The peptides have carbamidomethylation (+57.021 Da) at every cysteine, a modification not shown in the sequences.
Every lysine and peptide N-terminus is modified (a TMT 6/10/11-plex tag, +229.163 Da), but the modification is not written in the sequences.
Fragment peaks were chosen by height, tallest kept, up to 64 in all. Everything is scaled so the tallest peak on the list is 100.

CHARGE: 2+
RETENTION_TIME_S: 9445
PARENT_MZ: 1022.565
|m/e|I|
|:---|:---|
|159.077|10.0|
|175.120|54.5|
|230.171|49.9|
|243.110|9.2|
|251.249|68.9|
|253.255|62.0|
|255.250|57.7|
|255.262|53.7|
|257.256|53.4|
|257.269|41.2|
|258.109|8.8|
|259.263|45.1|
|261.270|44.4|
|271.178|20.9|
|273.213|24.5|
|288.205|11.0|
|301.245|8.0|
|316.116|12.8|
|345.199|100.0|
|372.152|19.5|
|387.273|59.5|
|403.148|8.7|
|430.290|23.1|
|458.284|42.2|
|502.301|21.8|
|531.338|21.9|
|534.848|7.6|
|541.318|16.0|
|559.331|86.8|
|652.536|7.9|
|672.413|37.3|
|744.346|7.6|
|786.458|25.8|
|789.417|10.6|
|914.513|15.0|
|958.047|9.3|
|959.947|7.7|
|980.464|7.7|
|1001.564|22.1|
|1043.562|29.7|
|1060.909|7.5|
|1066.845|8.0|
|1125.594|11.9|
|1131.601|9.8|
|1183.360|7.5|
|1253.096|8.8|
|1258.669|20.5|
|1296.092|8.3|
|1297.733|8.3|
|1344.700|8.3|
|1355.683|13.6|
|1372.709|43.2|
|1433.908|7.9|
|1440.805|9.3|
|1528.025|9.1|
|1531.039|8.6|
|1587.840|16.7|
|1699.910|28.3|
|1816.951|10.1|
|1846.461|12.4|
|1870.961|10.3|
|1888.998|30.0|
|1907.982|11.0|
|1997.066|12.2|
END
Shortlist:
* DLTINQEVLSAEDVIR (99%)
Theoretical neutral mass: 2043.1051 Da
Share of listed intensity explained: 52%
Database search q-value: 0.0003
Protein match: Uncharacterized protein (MGAL_10B058600, A0A8B6F3H4)
Matched peaks:
- 345.199: b1
- 559.331: b3
- 387.273: y3
- 175.120: y1
- 230.171: tag ion
- 1372.709: y12
- 458.284: b2
- 672.413: b4
- 1043.562: b7
- 786.458: b5
- 430.290: a2
- 1001.564: y9
- 531.338: a3
- 502.301: y4
- 271.178: y2-NH3
- 1258.669: y11
- 372.152: internal NQE
- 541.318: b3-H2O
- 914.513: b6
- 1355.683: y12-NH3
- 316.116: internal AED
- 1125.594: b8-NH3
- 288.205: y2
- 789.417: y7
- 159.077: internal SA
- 243.110: internal NQ
- 258.109: internal QE
- 403.148: internal SAED

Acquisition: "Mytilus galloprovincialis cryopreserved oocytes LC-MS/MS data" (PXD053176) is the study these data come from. Derived from Mytilus galloprovincialis. Sample conditions: material: oocytes; multiplexed conditions: seawater control, DMSO 1.5 M, ethylene glycol 1.5 M, each cryoprotectant with flash freezing or monitored slow freezing; fraction: 3. The sample was digested using trypsin. Acquired on LTQ Orbitrap Elite.